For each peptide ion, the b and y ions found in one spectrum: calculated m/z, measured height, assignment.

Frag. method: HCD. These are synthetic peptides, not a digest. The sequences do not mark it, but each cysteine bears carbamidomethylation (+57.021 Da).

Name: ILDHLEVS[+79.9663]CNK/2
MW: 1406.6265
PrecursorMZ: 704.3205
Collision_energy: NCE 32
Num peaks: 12
147.113 68 y1
227.175 43 b2
261.156 44 y2
342.202 20 b3
421.186 19 y3
479.261 100 b4
588.185 14 y4
591.236 16 y9++
592.345 70 b5
721.388 89 b6
820.456 22 b7
1066.439 20 y8

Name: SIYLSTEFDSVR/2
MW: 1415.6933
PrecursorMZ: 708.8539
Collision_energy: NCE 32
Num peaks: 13
175.119 9 y1
201.123 45 b2
274.187 3 y2
361.219 22 y3
364.187 47 b3
476.246 7 y4
477.271 4 b4
623.315 21 y5
752.357 15 y6
853.405 30 y7
940.437 100 y8
1053.521 38 y9
1216.584 33 y10

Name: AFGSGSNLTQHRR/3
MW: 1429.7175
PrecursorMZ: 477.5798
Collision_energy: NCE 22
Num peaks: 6
219.113 10 b2
276.134 1 b3
534.786 5 y9++
578.302 7 y10++
606.813 100 y11++
680.347 5 y12++

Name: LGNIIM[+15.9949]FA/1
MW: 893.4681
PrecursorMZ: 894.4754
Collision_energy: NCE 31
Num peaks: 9
171.113 3 b2
237.123 9 y2
285.156 100 b3
384.159 36 y3
398.240 66 b4
497.243 9 y4
511.324 17 b5
658.359 13 b6
805.428 3 b7

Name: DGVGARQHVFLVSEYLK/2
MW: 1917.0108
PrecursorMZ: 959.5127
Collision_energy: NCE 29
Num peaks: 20
147.113 43 y1
260.197 38 y2
423.260 33 y3
460.738 21 b9++
534.273 41 b10++
552.303 10 y4
590.815 58 b11++
639.335 46 y5
640.349 58 b12++
683.865 16 b13++
738.403 13 y6
748.386 74 b14++
821.401 13 b8
829.918 63 b15++
886.460 35 b16++
901.999 100 y16++
920.470 26 b9
998.556 14 y8
1180.622 17 b11
1279.691 27 b12

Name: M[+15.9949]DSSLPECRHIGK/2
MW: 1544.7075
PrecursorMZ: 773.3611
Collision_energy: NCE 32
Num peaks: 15
204.134 20 y2
263.070 40 b2
317.218 10 y3
350.102 14 b3
437.134 11 b4
454.277 6 y4
498.756 16 y8++
615.255 8 b10++
642.330 26 y11++
700.308 6 b12++
770.409 12 y6
899.452 5 y7
996.504 100 y8
1109.588 7 y9
1398.679 6 y12

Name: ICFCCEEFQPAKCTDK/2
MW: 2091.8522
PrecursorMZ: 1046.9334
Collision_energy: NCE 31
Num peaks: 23
147.113 5 y1
262.140 5 y2
274.122 35 b2
363.187 10 y3
421.190 11 b3
523.218 32 y4
581.221 5 b4
651.313 15 y5
722.350 7 y6
819.403 100 y7
836.842 10 y13++
870.294 6 b6
910.376 26 y14++
947.461 6 y8
990.391 24 y15++
999.337 8 b7
1094.530 17 y9
1146.405 5 b8
1223.573 11 y10
1274.464 6 b9
1352.615 8 y11
1512.646 5 y12
1672.676 3 y13

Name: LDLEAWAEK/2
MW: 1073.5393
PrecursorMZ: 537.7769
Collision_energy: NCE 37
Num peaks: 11
147.113 29 y1
229.118 100 b2
276.155 39 y2
342.202 6 b3
347.193 92 y3
471.245 2 b4
533.272 56 y4
604.309 73 y5
733.352 41 y6
846.436 34 y7
961.463 28 y8

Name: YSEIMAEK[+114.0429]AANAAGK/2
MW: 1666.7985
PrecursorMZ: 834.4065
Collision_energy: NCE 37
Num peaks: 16
147.113 22 y1
204.134 70 y2
251.103 65 b2
275.171 49 y3
346.208 41 y4
380.145 100 b3
460.251 64 y5
493.229 25 b4
531.289 79 y6
588.296 10 y11++
602.326 92 y7
844.464 47 y8
973.506 38 y9
1044.543 84 y10
1175.584 59 y11
1288.668 15 y12

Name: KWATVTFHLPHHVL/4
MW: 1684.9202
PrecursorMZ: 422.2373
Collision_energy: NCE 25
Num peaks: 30
132.102 23 y1
231.170 4 y2
301.674 1 y5++
333.856 3 y8+++
344.195 3 b6++
358.216 3 y6++
367.538 17 y9+++
368.229 5 y3
386.219 5 b3
400.561 4 y10+++
417.729 32 b7++
426.746 24 y7++
485.926 6 b12+++
486.259 8 b8++
487.266 47 b4
500.280 32 y8++
505.288 3 y4
518.949 4 b13+++
519.949 4 y13+++
550.804 100 y9++
586.335 14 b5
591.327 1 b10++
600.338 15 y10++
602.341 18 y5
650.862 4 y11++
659.856 5 b11++
687.382 1 b6
715.425 6 y6
728.386 3 b12++
852.484 3 y7